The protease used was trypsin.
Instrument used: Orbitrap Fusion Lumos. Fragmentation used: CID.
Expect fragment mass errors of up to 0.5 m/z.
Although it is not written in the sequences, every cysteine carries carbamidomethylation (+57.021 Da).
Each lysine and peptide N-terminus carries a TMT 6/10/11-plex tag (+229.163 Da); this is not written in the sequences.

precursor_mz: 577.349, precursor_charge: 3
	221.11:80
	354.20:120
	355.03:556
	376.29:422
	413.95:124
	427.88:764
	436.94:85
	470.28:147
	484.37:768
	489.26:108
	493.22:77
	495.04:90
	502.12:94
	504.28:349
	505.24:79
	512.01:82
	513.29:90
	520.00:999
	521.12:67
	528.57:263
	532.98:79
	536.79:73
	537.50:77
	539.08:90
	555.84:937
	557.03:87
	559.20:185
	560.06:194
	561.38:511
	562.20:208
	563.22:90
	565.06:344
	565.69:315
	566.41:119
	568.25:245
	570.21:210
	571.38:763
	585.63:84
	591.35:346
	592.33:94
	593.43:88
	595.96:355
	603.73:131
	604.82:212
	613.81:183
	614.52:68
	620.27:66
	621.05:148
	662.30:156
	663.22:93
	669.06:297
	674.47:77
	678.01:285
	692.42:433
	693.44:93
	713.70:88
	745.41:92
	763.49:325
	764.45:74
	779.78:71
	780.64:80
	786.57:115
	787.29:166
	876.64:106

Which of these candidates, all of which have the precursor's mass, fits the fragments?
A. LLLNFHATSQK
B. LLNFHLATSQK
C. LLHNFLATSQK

Choice C, LLHNFLATSQK.

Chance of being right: 0.99
Annotated peaks:
520.00 b7++
484.37 b6++
427.88 b5++
571.38 parent-H2O+++
692.42 y4
376.29 y1
504.28 y2
591.35 y3
763.49 y5
669.06 b10-H2O++
678.01 b10++
604.82 b9-H2O++
613.81 b9++
354.20 b4++
876.64 y6
592.33 y3 13C
693.44 y4 13C
505.24 y2 13C
674.47 y4-H2O
764.45 y5 13C